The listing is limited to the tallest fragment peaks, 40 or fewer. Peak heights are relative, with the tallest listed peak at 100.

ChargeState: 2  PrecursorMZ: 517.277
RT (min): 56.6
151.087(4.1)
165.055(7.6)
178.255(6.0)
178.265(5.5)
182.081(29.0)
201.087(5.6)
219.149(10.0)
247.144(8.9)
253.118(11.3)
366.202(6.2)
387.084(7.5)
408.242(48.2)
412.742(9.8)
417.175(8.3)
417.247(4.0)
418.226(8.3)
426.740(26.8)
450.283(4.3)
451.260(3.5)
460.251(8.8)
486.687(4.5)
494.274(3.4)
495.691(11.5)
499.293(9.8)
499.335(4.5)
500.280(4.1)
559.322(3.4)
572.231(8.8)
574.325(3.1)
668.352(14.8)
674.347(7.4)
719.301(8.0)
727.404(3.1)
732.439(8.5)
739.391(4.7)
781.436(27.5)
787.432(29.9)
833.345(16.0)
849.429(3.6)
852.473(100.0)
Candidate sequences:
1. ALFHAQLAY (confidence 99%)
Modified residues: none
Elemental formula: C50H72N12O12
Theoretical neutral mass: 1032.5393 Da
Explained intensity: 45%
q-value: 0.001
Protein match: Serine/threonine-protein phosphatase 2A 56 kDa regulatory subunit alpha isoform (PPP2R5A, Q15172)
Protein positions: 286-294
Order not shown by the fragments: A1-L2, F3-Q6
Fragment ions:
151.087(4.1) unassigned
165.055(7.6) unassigned
178.255(6.0) unassigned
178.265(5.5) unassigned
182.081(29.0) y1+
201.087(5.6) unassigned
219.149(10.0) unassigned
247.144(8.9) unassigned
253.118(11.3) y2+
366.202(6.2) y3+
387.084(7.5) unassigned
408.242(48.2) unassigned
412.742(9.8) unassigned
417.175(8.3) unassigned
417.247(4.0) unassigned
418.226(8.3) b8-NH3++
426.740(26.8) b8++
450.283(4.3) unassigned
451.260(3.5) unassigned
460.251(8.8) unassigned
486.687(4.5) unassigned
494.274(3.4) unassigned
495.691(11.5) unassigned
499.293(9.8) unassigned
499.335(4.5) unassigned
500.280(4.1) unassigned
559.322(3.4) unassigned
572.231(8.8) unassigned
574.325(3.1) unassigned
668.352(14.8) b6+
674.347(7.4) unassigned
719.301(8.0) unassigned
727.404(3.1) unassigned
732.439(8.5) unassigned
739.391(4.7) unassigned
781.436(27.5) b7+
787.432(29.9) unassigned
833.345(16.0) unassigned
849.429(3.6) y7+
852.473(100.0) b8+

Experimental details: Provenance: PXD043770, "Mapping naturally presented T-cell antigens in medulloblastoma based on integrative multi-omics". Source organism: Homo sapiens. Sample conditions: material: brain tumor tissue; clinical group: medulloblastoma; extract: HLA class I immunoprecipitation (W6/32). Prep note: protease digestion skipped. Fragmentation by CID; spectra measured on Orbitrap Fusion Lumos.